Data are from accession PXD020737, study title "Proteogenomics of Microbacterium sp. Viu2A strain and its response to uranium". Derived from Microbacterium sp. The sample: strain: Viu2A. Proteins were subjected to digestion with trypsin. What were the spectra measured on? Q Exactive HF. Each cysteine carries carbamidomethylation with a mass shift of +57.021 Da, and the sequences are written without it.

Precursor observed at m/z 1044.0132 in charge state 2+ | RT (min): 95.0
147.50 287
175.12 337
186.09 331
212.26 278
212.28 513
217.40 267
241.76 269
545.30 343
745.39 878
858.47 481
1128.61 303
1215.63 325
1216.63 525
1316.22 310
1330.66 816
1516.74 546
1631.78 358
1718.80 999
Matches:
  GAGLASDWNSGNVIAEQIER: probable, 90%
Chemical formula: C88H139N27O32 | Calculated mass: 2086.0079 Da | Precursor error: +1.9 ppm | Share of listed intensity explained: 37% | Cleavages seen: 7 of 19 | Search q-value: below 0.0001 | Residues the ladder does not order: G1-G3, L4-N9, G11-V13, A15-E16, Q17-E19
Fragment annotation:
y6 745.39
y7 858.47
y4 545.30
y1 175.12
b3 186.09
y11 1215.63
y10 1128.61